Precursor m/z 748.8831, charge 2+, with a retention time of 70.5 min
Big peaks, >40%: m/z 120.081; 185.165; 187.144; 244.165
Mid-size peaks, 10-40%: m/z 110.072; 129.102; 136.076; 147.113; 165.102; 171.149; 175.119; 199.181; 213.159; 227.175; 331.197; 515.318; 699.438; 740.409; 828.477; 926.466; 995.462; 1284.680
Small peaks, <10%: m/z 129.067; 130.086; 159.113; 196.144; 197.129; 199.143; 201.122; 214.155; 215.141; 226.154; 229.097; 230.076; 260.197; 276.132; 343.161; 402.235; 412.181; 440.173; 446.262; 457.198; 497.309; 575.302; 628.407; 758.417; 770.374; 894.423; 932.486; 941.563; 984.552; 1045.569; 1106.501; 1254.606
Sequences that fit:
* LLFQTGFDEGELK | 0.99
Mods: none
Chemical formula: C69H105N15O22
Matched intensity: 31%
Bond coverage: 7 of 12
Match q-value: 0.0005
Measured neutral mass: 1495.752 Da
Order not fixed by the main ion series: F3-Q4, G6-D8, G10-E11
Explained peaks: 120.081: imm. F | 129.102: y1-18 | 199.181: a2 | 147.113: y1 | 995.462: y9 | 227.175: b2 | 130.086: y1-17 | 894.423: y8 | 260.197: y2 | 446.262: y4 | 575.302: y5 | 1106.501: y10-17
Probably co-isolated: VIGGDNIEAILASPK (2+, m/z 748.92): 213.159: b2 | 244.165: y2 | 331.197: y3 | 402.235: y4 | 515.318: y5 | 628.407: y6 | 699.438: y7 | 828.477: y8 | 941.563: y9 | 1284.680: y13

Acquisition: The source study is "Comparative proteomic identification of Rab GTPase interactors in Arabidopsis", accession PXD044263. Organism(s): Arabidopsis thaliana. Experimental condition: strain: Col-0; material: roots; treatment: naphthyl acetic acid; dose: 5 µM; time: 3 days after treatment (17 days growth); medium: 0.3x Murashige and Skoog, 1% sucrose, liquid; extract: anti-GFP co-immunoprecipitation of crosslinked microsomes. The proteins had been digested by trypsin. The spectra were recorded on Q Exactive.